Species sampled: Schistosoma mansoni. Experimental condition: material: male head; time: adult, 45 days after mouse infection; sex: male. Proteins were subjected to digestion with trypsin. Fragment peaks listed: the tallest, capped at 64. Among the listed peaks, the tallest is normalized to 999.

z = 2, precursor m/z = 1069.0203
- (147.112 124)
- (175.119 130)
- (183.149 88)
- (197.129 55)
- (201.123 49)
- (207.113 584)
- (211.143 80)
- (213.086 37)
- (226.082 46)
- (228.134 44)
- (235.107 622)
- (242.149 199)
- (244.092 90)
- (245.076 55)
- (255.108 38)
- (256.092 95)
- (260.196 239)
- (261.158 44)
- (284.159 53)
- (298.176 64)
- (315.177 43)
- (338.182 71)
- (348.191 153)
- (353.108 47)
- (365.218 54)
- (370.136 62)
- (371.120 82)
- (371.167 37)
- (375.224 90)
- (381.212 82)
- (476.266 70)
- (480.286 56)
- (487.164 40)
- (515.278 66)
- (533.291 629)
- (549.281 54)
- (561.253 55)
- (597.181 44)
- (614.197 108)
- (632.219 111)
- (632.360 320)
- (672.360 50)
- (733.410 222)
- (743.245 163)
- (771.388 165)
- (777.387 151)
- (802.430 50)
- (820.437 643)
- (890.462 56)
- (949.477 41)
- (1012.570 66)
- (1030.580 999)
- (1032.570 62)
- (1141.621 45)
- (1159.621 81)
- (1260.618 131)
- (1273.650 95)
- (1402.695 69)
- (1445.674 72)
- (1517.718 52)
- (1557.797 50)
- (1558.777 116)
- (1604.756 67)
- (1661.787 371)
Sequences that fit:
* SFIQGSDENEPISTVGTDLK [99%]
Modified residues: none | Molecular formula: C91H145N23O36 | Calculated mass: 2136.0223 Da | Matched intensity: 72% | Cleavages seen: 15 of 19 | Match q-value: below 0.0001 | From protein: Rab, putative (A0A3Q0KSM1) | Order not shown by the fragments: S1-F2, Q4-S6, P11-I12
Annotated peaks:
ion	m/z
y1	147.112
y2	260.196
y3	375.224
y4	476.266
y5	533.291
y6	632.360
y7	733.410
y8	820.437
y10	1030.580
y11	1159.621
y12	1273.650
y13	1402.695
y14	1517.718
b2	235.107
b3	348.191
b15	1604.756
b16	1661.787
y5-H2O	515.278
y8-H2O	802.430
y10-H2O	1012.570
y11-H2O	1141.621
a2	207.113
internal PI-CO	183.149
internal IS	201.123
internal PI	211.143
internal EN-H2O	226.082
internal IQ	242.149
internal EN	244.092
internal DE	245.076
internal FI	261.158
internal PIS	298.176